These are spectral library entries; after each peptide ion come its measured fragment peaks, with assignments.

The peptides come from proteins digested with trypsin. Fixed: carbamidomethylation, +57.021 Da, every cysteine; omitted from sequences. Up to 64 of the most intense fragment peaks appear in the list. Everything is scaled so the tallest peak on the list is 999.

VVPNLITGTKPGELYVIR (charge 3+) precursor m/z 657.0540
136.076 50 Imm-Y
141.102 178
143.118 174
147.113 228
155.081 50
167.082 75
169.097 222
171.113 123
171.149 590 a2
172.108 586
173.092 162
175.119 103 y1
184.108 48
187.144 132
199.144 171 b2
200.103 248
200.140 48
201.087 113
212.103 813
212.137 66
226.119 83
226.154 150
228.135 136
230.150 89
234.146 74
240.134 95
244.166 986
260.106 125
268.166 96
283.140 148
286.138 83
301.152 47
325.187 659 internal PNL
339.202 78
354.176 268
372.187 49
393.250 137
410.274 82
438.271 133 internal PNLI
550.329 99 y4
559.358 48
653.295 107
663.418 98 y5
667.376 88 y12++
781.412 92
800.364 117
849.480 91 y7
886.506 86
896.457 48
897.455 88
931.537 106
946.536 999 y8
970.457 104
1004.468 91
1043.514 202
1055.612 61
1074.634 48 y9
1085.495 134
1099.622 92
1232.711 154 y11
1255.603 145
1328.647 91
1333.751 219 y12
1334.728 170
Estimated probability: 99%

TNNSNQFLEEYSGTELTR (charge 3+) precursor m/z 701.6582
147.113 186
151.894 29
175.119 182 y1
185.165 44
186.124 999 y3-H2O++
186.139 61
195.078 46
198.086 50 b2-H2O
201.122 38
214.118 272
215.139 82 internal LT
216.098 75 b2
233.165 51
241.082 88 internal EE-H2O
243.111 46 internal NQ
243.133 87 internal LE
247.107 62
259.093 79 internal EE
259.140 43 y2-NH3
265.117 48
266.340 43
276.166 58 y2
285.155 54
316.126 45 internal NNS
336.675 42
374.171 76
389.251 224 y3
434.044 42
441.216 50
446.233 53
477.206 57 internal SNQF
518.293 190 y4
619.339 243 y5
642.244 95 b6-NH3
659.273 260 b6
676.360 605 y6
715.003 51
745.378 52 y7-H2O
763.395 979 y7
765.405 98
771.305 71
789.314 66 b7-NH3
830.413 259
926.462 475 y8
990.442 79
1055.503 201 y9
1119.487 77
1184.547 240 y10
1190.518 410
1338.686 60
1806.505 61
Estimated probability: 99%

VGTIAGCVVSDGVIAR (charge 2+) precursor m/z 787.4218
129.102 17 a2
133.043 20 Imm-C(cam)
157.097 47 b2
157.133 14 internal IA-CO
159.076 35 internal GT
169.134 75
171.113 18
175.119 115 y1
185.128 29 internal IA
187.144 113 internal TI-CO
190.825 15
212.139 27
213.123 28
214.118 15
215.139 39 internal TI
218.059 19 internal GC
226.155 27
228.136 27
230.150 23 a3
240.134 236 b3-H2O
246.155 45 y2
254.149 92 internal GTI-H2O
258.145 349 b3
272.160 74 internal GTI
281.351 19
284.159 24
289.097 23 internal AGC
297.155 30
311.171 100
325.185 67
325.224 257
329.180 46
343.197 131 internal GTIA
343.235 40 a4
353.217 113 b4-H2O
359.242 39 y3
368.192 29
371.229 25 b4
396.260 41
397.247 39
424.254 76 b5-H2O
442.266 46 b5
515.329 492 y5
524.844 24
630.356 82 y6
641.308 74 b7-H2O
717.388 390 y7
816.457 489 y8
915.528 284 y9
1075.556 221 y10
1132.578 999 y11
1133.813 22
1203.615 772 y12
1316.695 42 y13
1468.743 25
1522.977 24
Estimated probability: 99%

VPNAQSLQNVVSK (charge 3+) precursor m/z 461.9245
101.071 311 Imm-Q
102.055 48
110.071 83
120.081 358
129.066 25
129.102 262 y1-H2O
130.086 128 y1-NH3
136.076 102
141.102 24
147.113 199 y1
149.045 76
159.113 46
166.086 95
167.055 121
169.096 23
169.133 66 a2
173.129 60
186.124 111
187.107 98
197.128 59 b2
198.087 42
204.134 82
212.102 124
214.119 145
216.134 84 y2-H2O
225.043 45
225.098 99
226.081 21
234.145 383 y2
243.109 81
252.109 22
267.115 23
283.141 156 internal PNA
297.154 88
300.167 44
311.172 55 b3
313.187 25 internal NVV
317.216 45
324.168 43
325.149 77
333.213 227 y3
341.017 114
342.175 83 internal QNV
359.028 999
382.207 81 b4
383.205 24
396.225 23
399.236 90
411.197 156 internal PNAQ
429.088 308
432.281 56 y4
446.175 27
451.231 23
480.218 49
510.177 45
510.266 116 b5
546.325 188 y5
579.288 194 b6-H2O
597.298 193 b6
623.257 45
632.360 60
656.370 43 y6-H2O
657.353 148 y6-NH3
674.382 174 y6
Estimated probability: 99%